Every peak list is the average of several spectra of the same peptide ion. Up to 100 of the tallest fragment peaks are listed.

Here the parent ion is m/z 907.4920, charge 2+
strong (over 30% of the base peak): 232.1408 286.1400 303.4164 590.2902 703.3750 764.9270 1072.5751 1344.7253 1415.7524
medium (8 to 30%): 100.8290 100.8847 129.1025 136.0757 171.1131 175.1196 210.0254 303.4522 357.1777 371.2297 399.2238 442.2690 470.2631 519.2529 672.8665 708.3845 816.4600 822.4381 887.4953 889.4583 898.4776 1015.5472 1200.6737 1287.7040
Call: GIDIAGSKGQAIIATADGR
Confidence: very high, 99%
Also possible: none in contention
Formula: C76H132N24O27
Intensity explained: 79%
Backbone bonds with an ion: 15 of 18
Protein: Murein hydrolase activator NlpD (nlpD, P0ADA3)
Position in protein: 281-299
Species: Escherichia coli
Order not fixed by the main ion series: G1-I2, T15-D17
Fragment annotation: y1 +R (175.12) | y2 +G (232.14) | y5 +TAD (519.25) | y6 +A (590.29) | y7 +I (703.38) | y8 +I (816.46) | y9 +A (887.50) | y10 +Q (1015.55) | y11 +G (1072.58) | y12 +K (1200.67) | y13 +S (1287.70) | y14 +G (1344.73) | y14++ (672.87) | y15 +A (1415.75) | y15++ (708.38) | y16++ +I (764.93) | y17++ +D (822.44) | b2 +GI (171.11) | b3 +D (286.14) | b4 +I (399.22) | b5 +A (470.26) | a4 (371.23) | a5 (442.27) | internal DIAG (357.18)

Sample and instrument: Taxonomy: Escherichia coli. Tandem mass spectra were obtained by HCD.